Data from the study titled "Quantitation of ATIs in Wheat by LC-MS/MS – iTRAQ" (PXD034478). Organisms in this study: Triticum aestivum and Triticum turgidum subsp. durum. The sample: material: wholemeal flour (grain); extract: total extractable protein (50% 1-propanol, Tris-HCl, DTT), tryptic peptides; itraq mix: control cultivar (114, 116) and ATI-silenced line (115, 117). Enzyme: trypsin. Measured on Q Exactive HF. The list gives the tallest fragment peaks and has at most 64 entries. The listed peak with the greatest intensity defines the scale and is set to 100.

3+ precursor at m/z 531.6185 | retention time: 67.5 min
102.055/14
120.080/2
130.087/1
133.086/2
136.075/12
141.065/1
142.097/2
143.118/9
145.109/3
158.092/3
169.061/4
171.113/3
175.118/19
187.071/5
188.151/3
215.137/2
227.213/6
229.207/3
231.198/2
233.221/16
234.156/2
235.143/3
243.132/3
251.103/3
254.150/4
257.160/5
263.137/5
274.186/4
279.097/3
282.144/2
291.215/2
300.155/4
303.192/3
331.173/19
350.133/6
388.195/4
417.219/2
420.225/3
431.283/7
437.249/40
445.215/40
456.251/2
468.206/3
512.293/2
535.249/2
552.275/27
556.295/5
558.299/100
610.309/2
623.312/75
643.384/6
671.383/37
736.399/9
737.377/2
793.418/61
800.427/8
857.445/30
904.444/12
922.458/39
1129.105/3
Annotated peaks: imm. E 102.055 | imm. Y 136.075 | GL-CO internal 143.118 | tag ion 145.109 | y1-NH3 158.092 | EG-H2O internal 169.061 | GL internal 171.113 | y1 175.118 | EG internal 187.071 | a1 188.151 | IE-CO internal 215.137 | YV-CO internal 235.143 | IE internal 243.132 | DY-CO internal 251.103 | y2-NH3 257.160 | YV internal 263.137 | y2 274.186 | DY internal 279.097 | IEG-H2O internal 282.144 | IEG internal 300.155 | b2 331.173 | ADY internal 350.133 | b3 388.195 | a4 417.219 | y3-NH3 420.225 | y3 437.249 | b4 445.215 | y4-NH3 535.249 | y4 552.275 | b5 558.299 | y5 623.312 | a6 643.384 | b6 671.383 | y6 736.399 | y7 793.418 | b7 800.427 | b8 857.445 | y8-H2O 904.444 | y8 922.458
Assignment: [+144.1021]-AN[+0.9840]GGLIEGIADYVR 0.98
PTMs: an iTRAQ 4-plex tag on the N-terminus and deamidation on N2; Matched intensity: 90%; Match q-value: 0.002